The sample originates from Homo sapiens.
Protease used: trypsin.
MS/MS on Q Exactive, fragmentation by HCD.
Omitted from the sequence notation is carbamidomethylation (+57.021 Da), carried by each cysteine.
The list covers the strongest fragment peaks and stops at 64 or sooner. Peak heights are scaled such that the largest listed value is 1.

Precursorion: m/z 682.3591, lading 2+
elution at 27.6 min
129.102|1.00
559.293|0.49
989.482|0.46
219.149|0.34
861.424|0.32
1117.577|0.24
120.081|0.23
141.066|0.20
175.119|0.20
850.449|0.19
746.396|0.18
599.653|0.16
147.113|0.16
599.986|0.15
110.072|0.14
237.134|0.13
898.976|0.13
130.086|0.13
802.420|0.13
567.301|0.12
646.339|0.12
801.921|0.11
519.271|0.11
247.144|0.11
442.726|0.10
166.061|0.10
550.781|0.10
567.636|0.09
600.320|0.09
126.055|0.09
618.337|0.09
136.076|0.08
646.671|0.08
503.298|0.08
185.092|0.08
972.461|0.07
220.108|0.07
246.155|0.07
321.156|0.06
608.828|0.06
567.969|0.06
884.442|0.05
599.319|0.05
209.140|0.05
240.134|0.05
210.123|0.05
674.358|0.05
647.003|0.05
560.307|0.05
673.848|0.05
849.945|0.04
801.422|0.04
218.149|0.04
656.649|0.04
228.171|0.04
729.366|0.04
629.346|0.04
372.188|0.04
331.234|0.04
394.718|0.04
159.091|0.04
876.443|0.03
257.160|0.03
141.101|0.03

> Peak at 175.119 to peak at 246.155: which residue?
The gap equals 71.036 and corresponds to alanine (A), which has a residue mass of 71.037.

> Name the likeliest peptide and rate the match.
1) FVKQDQVCIAR (confidence 99%)

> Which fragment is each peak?
120.081 immonium F, 175.119 y1, 219.149 a2, 228.171 internal VK, 246.155 y2, 247.144 b2, 257.160 internal KQ, 372.188 internal KQD, 503.298 b4, 519.271 y4, 550.781 b9-H2O++, 559.293 y9++, 600.320 b5-H2O, 608.828 y10++, 618.337 y5, 673.848 p-NH3++, 861.424 y7, 972.461 y8-NH3, 989.482 y8, 1117.577 y9

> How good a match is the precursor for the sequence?
The calculated m/z equals 682.3612; accordingly, the error equals -3.0 ppm.

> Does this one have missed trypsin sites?
After K3; 1 in total.